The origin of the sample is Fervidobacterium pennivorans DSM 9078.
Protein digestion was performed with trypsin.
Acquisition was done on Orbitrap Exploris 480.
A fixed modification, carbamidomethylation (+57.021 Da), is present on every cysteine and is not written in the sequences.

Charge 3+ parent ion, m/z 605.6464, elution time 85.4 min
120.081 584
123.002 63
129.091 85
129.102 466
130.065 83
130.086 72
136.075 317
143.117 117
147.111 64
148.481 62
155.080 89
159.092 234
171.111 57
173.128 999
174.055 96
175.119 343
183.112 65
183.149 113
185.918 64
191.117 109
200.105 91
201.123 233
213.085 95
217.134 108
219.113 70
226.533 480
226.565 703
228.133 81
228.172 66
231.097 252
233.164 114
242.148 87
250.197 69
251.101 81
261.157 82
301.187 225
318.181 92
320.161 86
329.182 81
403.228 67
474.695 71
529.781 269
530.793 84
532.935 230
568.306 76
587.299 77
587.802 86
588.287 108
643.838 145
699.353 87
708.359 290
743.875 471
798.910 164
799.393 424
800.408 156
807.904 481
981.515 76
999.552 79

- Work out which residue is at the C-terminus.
  Arginine (R).

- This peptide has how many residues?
  A total of 15 residues.

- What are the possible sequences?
  #1 SIQAELDQLREEIDR	almost certain

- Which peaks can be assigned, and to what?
  173.128: a2+, 175.119: y1+, 183.112: b2-H2O+, 200.105: int. QA, 201.123: b2+, 242.148: int. IQ, 301.187: a3+, 329.182: b3+, 403.228: y3+, 529.781: y8++, 587.299: y9++, 587.802: y9++ M+1, 643.838: y10++, 699.353: y11-H2O++, 708.359: y11++, 743.875: y12++, 798.910: y13-H2O++, 807.904: y13++